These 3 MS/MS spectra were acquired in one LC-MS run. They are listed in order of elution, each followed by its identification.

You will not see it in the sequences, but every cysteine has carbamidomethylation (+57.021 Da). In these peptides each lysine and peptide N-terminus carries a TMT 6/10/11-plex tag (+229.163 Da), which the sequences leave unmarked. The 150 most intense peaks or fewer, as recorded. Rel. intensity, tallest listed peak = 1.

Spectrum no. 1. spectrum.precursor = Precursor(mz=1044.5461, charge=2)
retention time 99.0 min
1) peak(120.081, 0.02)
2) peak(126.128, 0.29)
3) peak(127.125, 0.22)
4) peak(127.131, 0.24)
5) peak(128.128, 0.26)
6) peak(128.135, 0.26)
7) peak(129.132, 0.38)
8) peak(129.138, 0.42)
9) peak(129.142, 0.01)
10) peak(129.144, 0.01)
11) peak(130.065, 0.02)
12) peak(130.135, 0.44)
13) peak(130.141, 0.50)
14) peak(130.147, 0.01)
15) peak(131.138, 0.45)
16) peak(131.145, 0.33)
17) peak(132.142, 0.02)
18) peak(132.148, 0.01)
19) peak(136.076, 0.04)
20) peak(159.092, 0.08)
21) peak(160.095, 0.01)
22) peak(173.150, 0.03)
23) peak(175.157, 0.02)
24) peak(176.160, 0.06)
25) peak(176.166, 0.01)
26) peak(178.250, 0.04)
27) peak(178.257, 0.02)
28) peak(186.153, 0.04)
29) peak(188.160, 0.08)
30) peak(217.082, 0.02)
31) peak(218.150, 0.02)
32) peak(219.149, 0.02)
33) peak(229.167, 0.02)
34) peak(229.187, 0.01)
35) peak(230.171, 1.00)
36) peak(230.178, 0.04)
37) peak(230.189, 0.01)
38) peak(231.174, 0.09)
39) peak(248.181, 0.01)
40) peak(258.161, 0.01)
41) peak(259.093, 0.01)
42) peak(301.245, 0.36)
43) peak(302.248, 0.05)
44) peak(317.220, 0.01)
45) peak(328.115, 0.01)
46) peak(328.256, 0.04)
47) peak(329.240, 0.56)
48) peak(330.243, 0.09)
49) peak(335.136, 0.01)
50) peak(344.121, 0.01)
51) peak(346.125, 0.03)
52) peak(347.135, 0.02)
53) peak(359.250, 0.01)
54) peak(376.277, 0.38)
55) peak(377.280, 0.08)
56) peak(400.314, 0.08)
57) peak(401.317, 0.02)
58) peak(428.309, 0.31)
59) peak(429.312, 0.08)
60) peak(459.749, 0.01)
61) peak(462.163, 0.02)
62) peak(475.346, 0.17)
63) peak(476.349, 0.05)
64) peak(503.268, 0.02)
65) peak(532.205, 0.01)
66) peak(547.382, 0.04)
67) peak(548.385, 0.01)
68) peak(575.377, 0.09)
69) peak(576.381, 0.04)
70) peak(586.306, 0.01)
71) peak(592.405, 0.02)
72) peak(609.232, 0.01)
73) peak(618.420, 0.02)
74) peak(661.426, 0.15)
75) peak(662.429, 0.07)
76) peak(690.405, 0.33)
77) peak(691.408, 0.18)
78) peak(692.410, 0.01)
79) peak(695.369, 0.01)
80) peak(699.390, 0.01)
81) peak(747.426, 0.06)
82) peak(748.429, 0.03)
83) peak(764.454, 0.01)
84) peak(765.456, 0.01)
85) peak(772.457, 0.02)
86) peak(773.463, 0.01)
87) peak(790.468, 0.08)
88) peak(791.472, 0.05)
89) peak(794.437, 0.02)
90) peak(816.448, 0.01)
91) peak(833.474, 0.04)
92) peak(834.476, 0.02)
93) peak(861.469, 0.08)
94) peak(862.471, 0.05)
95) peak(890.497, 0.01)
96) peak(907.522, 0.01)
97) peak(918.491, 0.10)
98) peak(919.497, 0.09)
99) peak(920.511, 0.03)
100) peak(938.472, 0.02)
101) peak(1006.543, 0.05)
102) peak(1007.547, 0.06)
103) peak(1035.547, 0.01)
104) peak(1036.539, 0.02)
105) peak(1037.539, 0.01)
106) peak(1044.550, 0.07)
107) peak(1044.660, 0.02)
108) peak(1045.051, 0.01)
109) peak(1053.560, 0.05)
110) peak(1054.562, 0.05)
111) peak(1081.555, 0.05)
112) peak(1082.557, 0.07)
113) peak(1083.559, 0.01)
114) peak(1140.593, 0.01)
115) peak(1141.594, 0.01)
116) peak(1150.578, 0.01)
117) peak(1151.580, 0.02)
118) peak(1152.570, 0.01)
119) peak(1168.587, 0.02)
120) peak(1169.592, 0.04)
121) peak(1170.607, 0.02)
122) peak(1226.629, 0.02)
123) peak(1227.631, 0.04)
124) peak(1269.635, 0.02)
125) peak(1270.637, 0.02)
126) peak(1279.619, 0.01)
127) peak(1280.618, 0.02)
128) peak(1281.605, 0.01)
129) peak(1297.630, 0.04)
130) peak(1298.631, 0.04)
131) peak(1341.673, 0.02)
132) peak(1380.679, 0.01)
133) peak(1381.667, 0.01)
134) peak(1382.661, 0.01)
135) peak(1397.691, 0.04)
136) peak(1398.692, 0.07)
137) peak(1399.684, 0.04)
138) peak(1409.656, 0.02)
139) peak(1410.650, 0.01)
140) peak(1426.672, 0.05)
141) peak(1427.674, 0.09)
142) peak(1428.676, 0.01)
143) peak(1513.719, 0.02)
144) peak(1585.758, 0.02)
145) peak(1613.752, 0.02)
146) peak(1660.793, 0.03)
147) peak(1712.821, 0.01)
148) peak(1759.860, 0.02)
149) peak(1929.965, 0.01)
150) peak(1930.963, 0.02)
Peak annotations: y1 +K (376.28); y2 +V (475.35); y3 +W (661.43); y4 +E (790.47); y6 +SE (1006.54); y8 +GY (1226.63); y10 +GN (1397.69); b1 +V (329.24); b2 +V (428.31); b3 +F (575.38); b4 +D (690.41); b5 +G (747.43); b6 +N (861.47); b7 +G (918.49); b8 +Y (1081.56); b9 +S (1168.59); b10 +E (1297.63); b11 +E (1426.67); y1-NH3 (359.25); y4-H2O (772.46); y10-NH3 (1380.68); b9-H2O (1150.58); b10-H2O (1279.62); b11-NH3 (1409.66); a1 (301.25); a2 (400.31); a3 (547.38); a6 (833.47); a7 (890.50); a8 (1053.56); a9 (1140.59); a10 (1269.64); int. SE (217.08); int. EE (259.09); int. SEE-H2O (328.12); int. NGY (335.14); int. DGNG (344.12); int. SEE (346.13); int. SEEW (532.21); imm(F) (120.08); imm(Y) (136.08); imm(W) (159.09); whole tag (230.17); reporter (126.13); reporter (127.13); reporter (127.13); reporter (128.13); reporter (128.14); reporter (129.13); reporter (129.14); reporter (129.14); reporter (129.14); reporter (130.14); reporter (130.14); reporter (130.15); reporter (131.14); reporter (131.15); reporter isotope (132.14); reporter isotope (132.15); imm(W) isotope (160.10); whole tag isotope (231.17); a1 isotope (302.25); b1 isotope (330.24); y1 isotope (377.28); a2 isotope (401.32); b2 isotope (429.31); y2 isotope (476.35); a3 isotope (548.39); b3 isotope (576.38); y3 isotope (662.43); b4 isotope (691.41); b4 2nd isotope (692.41); b5 isotope (748.43); y4-H2O isotope (773.46); y4 isotope (791.47); a6 isotope (834.48); b6 isotope (862.47); b7 isotope (919.50); y6 isotope (1007.55); a8 isotope (1054.56); b8 isotope (1082.56); b8 2nd isotope (1083.56); a9 isotope (1141.59); b9-H2O isotope (1151.58); b9 isotope (1169.59); y8 isotope (1227.63); a10 isotope (1270.64); b10-H2O isotope (1280.62); b10 isotope (1298.63); y10 isotope (1398.69); y10 2nd isotope (1399.68); b11-NH3 isotope (1410.65); b11 isotope (1427.67); b11 2nd isotope (1428.68)
Suggested sequence: VVFDGNGYSEEWVK via the M+1 peak
Confidence: very likely, 85%

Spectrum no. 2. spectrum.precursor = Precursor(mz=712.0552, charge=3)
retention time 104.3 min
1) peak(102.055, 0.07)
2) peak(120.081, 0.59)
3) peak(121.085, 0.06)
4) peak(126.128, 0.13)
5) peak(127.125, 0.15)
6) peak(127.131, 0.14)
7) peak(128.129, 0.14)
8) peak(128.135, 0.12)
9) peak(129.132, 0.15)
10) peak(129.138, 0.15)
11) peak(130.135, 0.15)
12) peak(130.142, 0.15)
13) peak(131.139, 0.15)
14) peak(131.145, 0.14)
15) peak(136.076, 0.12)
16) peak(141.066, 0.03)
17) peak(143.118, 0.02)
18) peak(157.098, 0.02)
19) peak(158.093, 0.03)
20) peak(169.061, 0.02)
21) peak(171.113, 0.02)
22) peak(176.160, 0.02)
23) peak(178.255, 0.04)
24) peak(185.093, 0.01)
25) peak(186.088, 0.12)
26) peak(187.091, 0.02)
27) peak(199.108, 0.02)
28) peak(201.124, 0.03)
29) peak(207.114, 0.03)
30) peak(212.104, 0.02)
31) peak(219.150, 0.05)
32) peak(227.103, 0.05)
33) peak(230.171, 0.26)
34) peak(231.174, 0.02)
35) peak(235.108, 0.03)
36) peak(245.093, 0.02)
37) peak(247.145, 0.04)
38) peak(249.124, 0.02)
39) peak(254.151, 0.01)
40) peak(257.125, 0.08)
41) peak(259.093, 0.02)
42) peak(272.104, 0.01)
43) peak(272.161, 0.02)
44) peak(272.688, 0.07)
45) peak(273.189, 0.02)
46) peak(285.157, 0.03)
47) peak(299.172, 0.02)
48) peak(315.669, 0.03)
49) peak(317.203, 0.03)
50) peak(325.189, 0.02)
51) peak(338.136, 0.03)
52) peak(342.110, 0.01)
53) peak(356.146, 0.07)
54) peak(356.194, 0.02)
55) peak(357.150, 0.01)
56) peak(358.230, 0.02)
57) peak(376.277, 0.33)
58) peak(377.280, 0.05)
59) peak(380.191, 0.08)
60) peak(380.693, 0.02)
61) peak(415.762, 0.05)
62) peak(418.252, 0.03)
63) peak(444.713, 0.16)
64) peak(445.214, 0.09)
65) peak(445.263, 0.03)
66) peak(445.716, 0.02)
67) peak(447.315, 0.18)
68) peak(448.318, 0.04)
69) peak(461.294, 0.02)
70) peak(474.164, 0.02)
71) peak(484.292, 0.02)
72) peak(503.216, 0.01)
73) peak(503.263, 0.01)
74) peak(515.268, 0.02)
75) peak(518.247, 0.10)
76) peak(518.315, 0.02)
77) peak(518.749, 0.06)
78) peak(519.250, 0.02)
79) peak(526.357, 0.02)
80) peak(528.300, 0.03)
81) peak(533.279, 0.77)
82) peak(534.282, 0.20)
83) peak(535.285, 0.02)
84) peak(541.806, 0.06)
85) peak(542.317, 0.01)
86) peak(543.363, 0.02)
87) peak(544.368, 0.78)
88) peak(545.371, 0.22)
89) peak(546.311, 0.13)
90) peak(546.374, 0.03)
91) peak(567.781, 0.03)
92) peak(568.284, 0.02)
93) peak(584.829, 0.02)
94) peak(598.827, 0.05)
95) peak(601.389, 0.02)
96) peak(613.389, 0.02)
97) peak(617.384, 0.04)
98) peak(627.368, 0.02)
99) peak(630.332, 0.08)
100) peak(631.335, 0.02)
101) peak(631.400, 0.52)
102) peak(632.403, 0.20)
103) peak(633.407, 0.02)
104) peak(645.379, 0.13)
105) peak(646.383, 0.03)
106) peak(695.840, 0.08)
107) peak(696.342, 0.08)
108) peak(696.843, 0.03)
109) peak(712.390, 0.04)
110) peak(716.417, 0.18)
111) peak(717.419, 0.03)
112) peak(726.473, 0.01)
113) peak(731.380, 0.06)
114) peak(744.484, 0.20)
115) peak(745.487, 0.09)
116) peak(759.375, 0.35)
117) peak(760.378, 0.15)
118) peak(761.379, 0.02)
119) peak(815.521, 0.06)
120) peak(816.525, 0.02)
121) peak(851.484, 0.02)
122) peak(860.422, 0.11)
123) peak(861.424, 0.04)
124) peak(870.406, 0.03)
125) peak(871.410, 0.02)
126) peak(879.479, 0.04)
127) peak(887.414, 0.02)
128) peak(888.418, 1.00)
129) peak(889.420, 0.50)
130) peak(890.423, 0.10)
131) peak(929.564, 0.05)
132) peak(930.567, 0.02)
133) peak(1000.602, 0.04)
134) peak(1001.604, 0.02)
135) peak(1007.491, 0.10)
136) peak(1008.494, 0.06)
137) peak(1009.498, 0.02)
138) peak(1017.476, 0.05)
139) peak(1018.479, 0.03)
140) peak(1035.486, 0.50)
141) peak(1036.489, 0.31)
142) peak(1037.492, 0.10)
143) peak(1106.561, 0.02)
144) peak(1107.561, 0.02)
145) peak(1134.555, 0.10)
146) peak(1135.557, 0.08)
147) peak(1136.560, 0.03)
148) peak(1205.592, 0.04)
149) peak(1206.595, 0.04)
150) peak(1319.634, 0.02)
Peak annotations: y1 +K (376.28); y2 +A (447.32); y3 +P (544.37); y3++ (272.69); y4 +S (631.40); y5 +L (744.48); y6 +A (815.52); y7 +N (929.56); y8 +A (1000.60); b1 +S (317.20); b2 +T (418.25); b3 +D (533.28); b4 +P (630.33); b5 +E (759.38); b6 +E (888.42); b7 +F (1035.49); b8 +V (1134.56); b9 +A (1205.59); b10 +N (1319.63); y3-H2O (526.36); y4-H2O (613.39); y5-H2O (726.47); b3-H2O (515.27); b6-H2O (870.41); b7-H2O (1017.48); a5 (731.38); a6 (860.42); a7 (1007.49); a8 (1106.56); int. VA-CO (143.12); int. SP-CO (157.10); int. AN-CO (158.09); int. VA (171.11); int. SP (185.09); int. AN (186.09); int. PE-CO (199.11); int. LS (201.12); int. FV-CO (219.15); int. PE (227.10); int. FV (247.15); int. ALS-H2O (254.15); int. ANA (257.13); int. EE (259.09); int. ALS (272.16); int. VAN (285.16); int. NAL (299.17); int. PEE-H2O (338.14); int. PEE (356.15); int. VANA (356.19); int. PEEF (503.22); imm(E) (102.06); imm(F) (120.08); whole tag (230.17); reporter (126.13); reporter (127.13); reporter (127.13); reporter (128.13); reporter (128.14); reporter (129.13); reporter (129.14); reporter (130.14); reporter (130.14); reporter (131.14); reporter (131.15); imm(F) isotope (121.09); int. AN isotope (187.09); whole tag isotope (231.17); y3++ isotope (273.19); int. PEE isotope (357.15); y1 isotope (377.28); y2 isotope (448.32); b3 isotope (534.28); b3 2nd isotope (535.29); y3 isotope (545.37); y3 2nd isotope (546.37); b4 isotope (631.34); y4 isotope (632.40); y4 2nd isotope (633.41); y5 isotope (745.49); b5 isotope (760.38); b5 2nd isotope (761.38); y6 isotope (816.53); a6 isotope (861.42); b6-H2O isotope (871.41); b6 isotope (889.42); b6 2nd isotope (890.42); y7 isotope (930.57); y8 isotope (1001.60); a7 isotope (1008.49); a7 2nd isotope (1009.50); b7-H2O isotope (1018.48); b7 isotope (1036.49); b7 2nd isotope (1037.49); a8 isotope (1107.56); b8 isotope (1135.56); b8 2nd isotope (1136.56); b9 isotope (1206.60)
Suggested sequence: STDPEEFVANALSPAK
Confidence: near certain, 99%
Mass error: +3.7 ppm
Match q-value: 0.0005

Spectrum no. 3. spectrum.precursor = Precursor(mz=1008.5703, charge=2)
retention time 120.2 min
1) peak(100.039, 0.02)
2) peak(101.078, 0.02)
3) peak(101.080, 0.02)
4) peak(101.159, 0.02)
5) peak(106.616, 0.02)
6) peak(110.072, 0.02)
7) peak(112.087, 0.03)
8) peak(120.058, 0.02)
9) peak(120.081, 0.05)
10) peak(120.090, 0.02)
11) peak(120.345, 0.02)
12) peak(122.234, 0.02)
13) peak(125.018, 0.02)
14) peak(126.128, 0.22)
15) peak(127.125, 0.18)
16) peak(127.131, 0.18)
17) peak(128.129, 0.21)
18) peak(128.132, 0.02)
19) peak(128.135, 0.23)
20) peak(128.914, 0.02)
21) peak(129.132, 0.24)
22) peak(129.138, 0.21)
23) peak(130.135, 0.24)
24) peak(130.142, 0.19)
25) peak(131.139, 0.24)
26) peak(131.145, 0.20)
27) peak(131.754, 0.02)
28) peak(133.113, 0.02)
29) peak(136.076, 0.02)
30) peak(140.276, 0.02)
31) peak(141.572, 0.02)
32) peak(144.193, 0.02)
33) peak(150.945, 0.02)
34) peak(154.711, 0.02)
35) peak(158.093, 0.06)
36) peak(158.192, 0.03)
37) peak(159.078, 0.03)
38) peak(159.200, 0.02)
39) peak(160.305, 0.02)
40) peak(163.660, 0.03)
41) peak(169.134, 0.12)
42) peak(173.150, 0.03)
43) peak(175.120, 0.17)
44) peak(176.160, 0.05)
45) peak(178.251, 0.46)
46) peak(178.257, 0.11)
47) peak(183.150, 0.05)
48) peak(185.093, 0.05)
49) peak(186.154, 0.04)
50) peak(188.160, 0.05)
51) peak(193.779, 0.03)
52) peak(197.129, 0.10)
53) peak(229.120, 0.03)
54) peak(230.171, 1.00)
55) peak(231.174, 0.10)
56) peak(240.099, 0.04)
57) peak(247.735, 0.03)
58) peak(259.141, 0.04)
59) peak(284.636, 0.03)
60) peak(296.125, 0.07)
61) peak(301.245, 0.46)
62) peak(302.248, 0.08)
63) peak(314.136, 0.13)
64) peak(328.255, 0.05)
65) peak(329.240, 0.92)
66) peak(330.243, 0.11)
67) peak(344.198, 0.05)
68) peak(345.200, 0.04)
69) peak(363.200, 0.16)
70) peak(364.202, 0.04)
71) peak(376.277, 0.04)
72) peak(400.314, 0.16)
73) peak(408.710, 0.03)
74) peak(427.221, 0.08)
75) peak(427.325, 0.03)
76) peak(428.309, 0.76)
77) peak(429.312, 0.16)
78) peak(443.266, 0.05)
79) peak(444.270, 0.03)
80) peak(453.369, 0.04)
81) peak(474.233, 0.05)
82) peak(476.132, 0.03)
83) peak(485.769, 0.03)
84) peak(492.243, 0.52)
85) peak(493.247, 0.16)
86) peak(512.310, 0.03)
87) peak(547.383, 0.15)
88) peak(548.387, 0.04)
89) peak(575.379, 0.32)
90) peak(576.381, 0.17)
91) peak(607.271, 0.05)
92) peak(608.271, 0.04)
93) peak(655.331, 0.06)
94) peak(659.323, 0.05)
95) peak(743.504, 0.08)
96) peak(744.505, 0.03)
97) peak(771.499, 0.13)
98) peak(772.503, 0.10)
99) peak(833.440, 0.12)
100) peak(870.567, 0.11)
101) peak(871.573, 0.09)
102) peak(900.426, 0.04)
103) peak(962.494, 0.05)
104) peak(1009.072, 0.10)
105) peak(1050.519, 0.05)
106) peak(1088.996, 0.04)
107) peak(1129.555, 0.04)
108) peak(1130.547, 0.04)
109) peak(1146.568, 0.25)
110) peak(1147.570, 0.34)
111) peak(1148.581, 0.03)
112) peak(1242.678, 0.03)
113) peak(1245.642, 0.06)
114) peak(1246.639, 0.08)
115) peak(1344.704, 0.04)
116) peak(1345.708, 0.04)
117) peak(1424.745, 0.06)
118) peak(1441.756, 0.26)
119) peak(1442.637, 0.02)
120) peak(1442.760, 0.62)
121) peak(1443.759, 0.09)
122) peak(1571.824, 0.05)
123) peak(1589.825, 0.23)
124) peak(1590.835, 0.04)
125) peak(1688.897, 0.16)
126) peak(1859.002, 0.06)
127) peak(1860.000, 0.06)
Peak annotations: y1 +R (175.12); y3 +ST (363.20); y4 +E (492.24); y5 +D (607.27); y7 +LL (833.44); y10 +PSE (1146.57); y11 +V (1245.64); y12 +V (1344.70); y13 +P (1441.76); b1 +V (329.24); b2 +V (428.31); b3 +F (575.38); b5 +PV (771.50); b6 +V (870.57); y1-NH3 (158.09); y2-NH3 (259.14); y4-H2O (474.23); y13-NH3 (1424.75); a1 (301.25); a2 (400.31); a3 (547.38); a5 (743.50); int. PV-CO (169.13); int. PS (185.09); int. PV (197.13); int. LD (229.12); int. PSE-H2O (296.13); int. PSE (314.14); int. VFP (344.20); int. PSEL (427.22); int. VFPV (443.27); int. PSELLD (655.33); imm(R-NH3) (112.09); imm(F) (120.08); whole tag (230.17); reporter (126.13); reporter (127.13); reporter (127.13); reporter (128.13); reporter (128.13); reporter (128.14); reporter (129.13); reporter (129.14); reporter (130.14); reporter (130.14); reporter (131.14); reporter (131.15); whole tag isotope (231.17); a1 isotope (302.25); b1 isotope (330.24); y3 isotope (364.20); b2 isotope (429.31); int. VFPV isotope (444.27); y4 isotope (493.25); a3 isotope (548.39); b3 isotope (576.38); y5 isotope (608.27); a5 isotope (744.51); b5 isotope (772.50); b6 isotope (871.57); y10 isotope (1147.57); y10 2nd isotope (1148.58); y11 isotope (1246.64); y12 isotope (1345.71)
Suggested sequence: VVFPVVPSELLDESTR
Confidence: near certain, 99%
Mass error: +5.9 ppm
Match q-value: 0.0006

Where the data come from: In terms of species, the sample is from Desulfitobacterium hafniense DCB-2. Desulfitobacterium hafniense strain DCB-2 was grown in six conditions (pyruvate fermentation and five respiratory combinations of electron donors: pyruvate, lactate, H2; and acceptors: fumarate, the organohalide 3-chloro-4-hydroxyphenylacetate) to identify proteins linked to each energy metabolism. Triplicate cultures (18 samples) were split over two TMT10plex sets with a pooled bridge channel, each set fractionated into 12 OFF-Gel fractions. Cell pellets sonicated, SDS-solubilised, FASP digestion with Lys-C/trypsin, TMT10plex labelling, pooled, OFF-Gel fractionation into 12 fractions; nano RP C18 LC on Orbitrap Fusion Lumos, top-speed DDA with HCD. Peptides were produced with trypsin as the protease. Fragmentation by HCD; spectra measured on Orbitrap Fusion Lumos.